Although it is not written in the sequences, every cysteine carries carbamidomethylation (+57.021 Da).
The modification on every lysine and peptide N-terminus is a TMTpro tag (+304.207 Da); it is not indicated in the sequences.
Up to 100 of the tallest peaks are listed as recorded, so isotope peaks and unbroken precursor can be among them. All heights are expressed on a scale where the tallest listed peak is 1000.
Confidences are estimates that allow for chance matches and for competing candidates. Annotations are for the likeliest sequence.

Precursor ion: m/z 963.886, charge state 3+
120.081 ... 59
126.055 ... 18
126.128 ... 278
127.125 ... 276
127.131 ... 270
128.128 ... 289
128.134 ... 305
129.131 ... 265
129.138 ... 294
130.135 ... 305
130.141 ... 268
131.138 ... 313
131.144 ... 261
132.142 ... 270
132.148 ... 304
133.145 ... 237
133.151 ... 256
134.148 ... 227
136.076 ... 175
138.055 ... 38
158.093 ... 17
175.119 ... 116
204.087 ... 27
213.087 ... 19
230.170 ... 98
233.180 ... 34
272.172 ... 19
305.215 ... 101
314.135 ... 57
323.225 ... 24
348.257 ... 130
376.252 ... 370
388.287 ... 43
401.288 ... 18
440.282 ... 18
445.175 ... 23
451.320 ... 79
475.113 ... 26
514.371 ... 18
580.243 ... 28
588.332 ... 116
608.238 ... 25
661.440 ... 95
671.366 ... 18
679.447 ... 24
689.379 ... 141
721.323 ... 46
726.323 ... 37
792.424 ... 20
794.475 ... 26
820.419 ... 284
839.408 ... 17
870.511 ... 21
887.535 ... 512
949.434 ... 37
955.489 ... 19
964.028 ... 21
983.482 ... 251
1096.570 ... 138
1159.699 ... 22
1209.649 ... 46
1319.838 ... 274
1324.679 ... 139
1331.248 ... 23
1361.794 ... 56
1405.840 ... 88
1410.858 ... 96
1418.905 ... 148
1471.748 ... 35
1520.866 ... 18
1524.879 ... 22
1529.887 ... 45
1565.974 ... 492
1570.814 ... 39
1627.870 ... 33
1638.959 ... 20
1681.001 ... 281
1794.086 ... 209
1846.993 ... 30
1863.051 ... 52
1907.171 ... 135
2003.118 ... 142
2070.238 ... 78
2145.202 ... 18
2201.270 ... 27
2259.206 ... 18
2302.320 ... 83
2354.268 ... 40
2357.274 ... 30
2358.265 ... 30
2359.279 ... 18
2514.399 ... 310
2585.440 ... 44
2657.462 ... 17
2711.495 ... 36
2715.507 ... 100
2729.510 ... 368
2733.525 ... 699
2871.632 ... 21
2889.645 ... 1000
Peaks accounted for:
* 120.081 = imm(F)
* 126.128 = reporter
* 127.125 = reporter
* 127.131 = reporter
* 128.128 = reporter
* 128.134 = reporter
* 129.131 = reporter
* 129.138 = reporter
* 130.135 = reporter
* 130.141 = reporter
* 131.138 = reporter
* 131.144 = reporter
* 132.142 = reporter
* 132.148 = reporter
* 133.145 = reporter
* 133.151 = reporter
* 134.148 = reporter
* 136.076 = imm(Y)
* 158.093 = y1-NH3
* 175.119 = y1
* 213.087 = internal PD
* 305.215 = cleaved tag
* 314.135 = internal PDT
* 348.257 = a1
* 376.252 = b1
* 401.288 = y3
* 445.175 = internal PDTM
* 514.371 = y4
* 588.332 = b3
* 608.238 = internal PDTMY
* 661.440 = y5
* 671.366 = b4-H2O
* 679.447 = internal FVK
* 689.379 = b4
* 721.323 = internal PDTMYL
* 792.424 = a5
* 794.475 = internal DFVK
* 820.419 = b5
* 870.511 = y7-NH3
* 887.535 = y7
* 955.489 = a6
* 983.482 = b6
* 1096.570 = b7
* 1209.649 = b8
* 1319.838 = y8
* 1324.679 = b9
* 1418.905 = y9
* 1471.748 = b10
* 1565.974 = y10
* 1570.814 = b11
* 1681.001 = y11
* 1794.086 = y12
* 1907.171 = y13
* 2003.118 = b12
* 2070.238 = y14
* 2201.270 = y15
* 2302.320 = y16
* 2514.399 = y18
* 2585.440 = b17-NH3
* 2889.645 = prec
Assignment: APDTMYLLDFVKPEFLLLR
Confidence in the match: confident
Formula: C125[13C]14H219N25[15N]4O34S
Matched intensity: 81%
Backbone bonds with an ion: 15 of 18
Organism: Rattus norvegicus
Precursor neutral mass: 2888.636 Da

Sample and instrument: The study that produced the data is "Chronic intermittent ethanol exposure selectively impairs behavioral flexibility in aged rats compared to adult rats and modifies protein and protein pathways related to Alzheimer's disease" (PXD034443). organism=Rattus norvegicus. Experimental condition: material: hippocampus; time: young adult (8 weeks old at start); tmt mix: ethanol gavage and water gavage rats; fraction: 17. Proteolysis was carried out with trypsin. The experiment used Q Exactive HF as its mass spectrometer.